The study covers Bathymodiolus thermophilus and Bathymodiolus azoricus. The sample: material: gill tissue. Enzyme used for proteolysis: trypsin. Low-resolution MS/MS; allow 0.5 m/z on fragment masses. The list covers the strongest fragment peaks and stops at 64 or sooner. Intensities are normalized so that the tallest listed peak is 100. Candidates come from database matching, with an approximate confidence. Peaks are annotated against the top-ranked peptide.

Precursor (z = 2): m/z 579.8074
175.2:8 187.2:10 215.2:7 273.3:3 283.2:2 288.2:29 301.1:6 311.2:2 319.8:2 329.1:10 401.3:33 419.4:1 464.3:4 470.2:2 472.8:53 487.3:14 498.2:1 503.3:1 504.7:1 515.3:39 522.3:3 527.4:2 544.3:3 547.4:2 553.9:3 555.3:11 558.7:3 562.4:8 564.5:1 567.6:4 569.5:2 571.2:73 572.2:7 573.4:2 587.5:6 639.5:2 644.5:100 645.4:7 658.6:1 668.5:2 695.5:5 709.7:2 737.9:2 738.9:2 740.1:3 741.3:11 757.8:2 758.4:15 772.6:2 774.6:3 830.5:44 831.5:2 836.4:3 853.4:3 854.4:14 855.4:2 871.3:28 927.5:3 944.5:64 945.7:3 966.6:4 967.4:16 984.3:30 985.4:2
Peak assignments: y1 (175.2), y2 (288.2), y3 (401.3), y4 (587.5), y5 (644.5), y6 (830.5), y7 (944.5), y7^2 (472.8), y8^2 (522.3), b2 (215.2), b3 (329.1), b4 (515.3), b6 (758.4), y7-NH3 (927.5), b5-NH3 (555.3), b6-NH3 (741.3), b7-H2O (853.4), b7-NH3 (854.4), b8-H2O (966.6), a2 (187.2), a3 (301.1), a4 (487.3), a5 (544.3), parent-H2O^2 (571.2), y5 M+1 (645.4), y6 M+1 (831.5), b7-NH3 M+1 (855.4), y7 M+1 (945.7)
Peptide matches: {"DVNWGWLIR": "99%"}
Formula: C55H79N15O13
Calculated mass: 1157.5982 Da
Share of listed intensity explained: 79%
Bond coverage: 8 of 8
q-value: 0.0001
Stretches of unproven order: none